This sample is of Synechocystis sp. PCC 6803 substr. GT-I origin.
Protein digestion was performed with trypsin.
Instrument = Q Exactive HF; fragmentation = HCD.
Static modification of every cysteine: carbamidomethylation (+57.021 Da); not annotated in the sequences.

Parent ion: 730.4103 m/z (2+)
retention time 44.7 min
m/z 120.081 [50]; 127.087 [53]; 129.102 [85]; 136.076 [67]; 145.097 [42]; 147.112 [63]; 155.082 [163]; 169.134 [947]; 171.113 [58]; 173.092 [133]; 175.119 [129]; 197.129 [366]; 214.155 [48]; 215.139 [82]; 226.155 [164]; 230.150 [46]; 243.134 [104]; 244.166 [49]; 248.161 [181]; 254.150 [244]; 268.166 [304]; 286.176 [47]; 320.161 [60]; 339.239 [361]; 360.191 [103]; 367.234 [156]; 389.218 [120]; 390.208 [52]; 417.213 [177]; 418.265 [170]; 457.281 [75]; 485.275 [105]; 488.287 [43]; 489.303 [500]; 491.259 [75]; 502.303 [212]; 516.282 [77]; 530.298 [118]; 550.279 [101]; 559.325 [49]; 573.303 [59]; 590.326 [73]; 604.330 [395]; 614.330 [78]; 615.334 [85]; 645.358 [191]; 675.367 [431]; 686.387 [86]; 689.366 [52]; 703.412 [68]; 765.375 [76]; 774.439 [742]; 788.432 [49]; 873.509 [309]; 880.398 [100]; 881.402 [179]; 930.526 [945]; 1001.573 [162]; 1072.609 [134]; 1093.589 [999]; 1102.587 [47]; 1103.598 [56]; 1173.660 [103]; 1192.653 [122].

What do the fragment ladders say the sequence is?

The 2+ precursor at m/z 730.4103 corresponds to a neutral mass of 1458.806 Da.

The y ladder begins at 19.018 (water plus a proton) and is read from the C-terminus:
y1 147.112: +128.094 = K
y2 248.161: +101.049 = T
y4 418.265: +170.104 = tentatively A + V, or G + L/I, order unknown
y5 489.303: +71.038 = A
y6 604.330: +115.027 = maybe D
y7 675.367: +71.037 = A
y8 774.439: +99.072 = V
y9 873.509: +99.070 = V
y10 930.526: +57.017 = G
y11 1093.589: +163.063 = Y
y12 1192.653: +99.064 = V
Spacing between the final y ion and MH+: 267.16 = a stretch of undetermined residues

From the N-terminus, the b series, with one proton (1.007) as its origin:
b2 171.113: +170.106 = tentatively A + V, or G + L/I, order unknown
b3 268.166: +97.053 = P
b4 367.234: +99.068 = V
b5 530.298: +163.064 = Y
b? 686.387: +156.089 = tentatively R, or G + V, order unknown

Together the steps give [170.106 Da]PVYGVVA[115.027 Da]A[170.104 Da]TK, with each open stretch written as its mass.

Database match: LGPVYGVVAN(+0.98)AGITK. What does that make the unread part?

170.106 Da is LG, whose residues add up to 170.106.
115.027 Da is N(+0.98), whose residues add up to 115.027.
170.104 Da is GI, whose residues add up to 170.106.
Its calculated mass is 1458.808 Da, and the precursor gives 1458.806.

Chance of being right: 99%
Peak annotations: 147.112 (y1) | 248.161 (y2) | 418.265 (y4) | 489.303 (y5) | 604.330 (y6) | 675.367 (y7) | 774.439 (y8) | 873.509 (y9) | 930.526 (y10) | 1093.589 (y11) | 1192.653 (y12) | 645.358 (y13++) | 171.113 (b2) | 268.166 (b3) | 367.234 (b4) | 530.298 (b5) | 686.387 (b7) | 129.102 (y1-H2O) | 230.150 (y2-H2O) | 339.239 (a4) | 502.303 (a5) | 127.087 (GP-CO internal) | 155.082 (GP internal) | 169.134 (PV-CO internal) | 197.129 (PV internal) | 215.139 (IT internal) | 254.150 (GPV internal) | 320.161 (VYG internal) | 360.191 (PVY internal) | 417.213 (GPVY internal) | 516.282 (PVYGV internal) | 136.076 (immonium Y)